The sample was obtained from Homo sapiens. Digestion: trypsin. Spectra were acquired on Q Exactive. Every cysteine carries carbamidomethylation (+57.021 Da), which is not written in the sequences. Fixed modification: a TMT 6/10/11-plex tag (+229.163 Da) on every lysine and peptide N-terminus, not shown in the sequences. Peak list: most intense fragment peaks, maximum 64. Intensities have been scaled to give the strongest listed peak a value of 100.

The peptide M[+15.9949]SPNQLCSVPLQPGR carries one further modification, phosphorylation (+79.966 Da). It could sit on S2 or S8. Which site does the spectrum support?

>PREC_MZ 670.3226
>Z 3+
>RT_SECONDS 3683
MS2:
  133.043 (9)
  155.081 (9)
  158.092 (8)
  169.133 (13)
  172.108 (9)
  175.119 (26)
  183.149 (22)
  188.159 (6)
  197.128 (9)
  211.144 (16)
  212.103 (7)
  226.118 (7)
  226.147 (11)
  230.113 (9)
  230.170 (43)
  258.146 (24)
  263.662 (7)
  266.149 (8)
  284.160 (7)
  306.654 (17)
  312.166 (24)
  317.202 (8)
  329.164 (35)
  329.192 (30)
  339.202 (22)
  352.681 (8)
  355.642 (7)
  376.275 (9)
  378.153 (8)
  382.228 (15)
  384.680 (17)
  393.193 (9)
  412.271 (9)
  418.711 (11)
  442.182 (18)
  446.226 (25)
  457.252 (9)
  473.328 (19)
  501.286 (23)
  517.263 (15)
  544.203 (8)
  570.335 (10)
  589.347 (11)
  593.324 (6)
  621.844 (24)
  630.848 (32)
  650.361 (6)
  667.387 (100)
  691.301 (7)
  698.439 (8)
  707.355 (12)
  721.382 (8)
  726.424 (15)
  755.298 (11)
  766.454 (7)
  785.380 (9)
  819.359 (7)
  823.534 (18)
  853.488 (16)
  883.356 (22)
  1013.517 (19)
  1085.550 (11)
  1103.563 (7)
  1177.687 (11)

The peptide is M[+15.9949]S[+79.9663]PNQLCSVPLQPGR, with the modification on S2. The fragment evidence, y8 at 853.488, b5 at 883.356 and y9 at 1013.517, agrees with S2 but not with S8.

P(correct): 0.99
Labelled peaks:
175.119 y1
329.192 y3
457.252 y4
570.335 y5
667.387 y6
766.454 y7
853.488 y8
1013.517 y9
544.203 b2
755.298 b4
883.356 b5
158.092 y1-NH3
312.166 y3-NH3
650.361 y6-NH3
446.226 b2-H3PO4
691.301 b4-CH4SO
785.380 b5-H3PO4
819.359 b5-CH4SO
266.149 int(SVP-H2O)
284.160 int(SVP)
339.202 int(PLQ)
133.043 immonium C(cam)
230.170 whole tag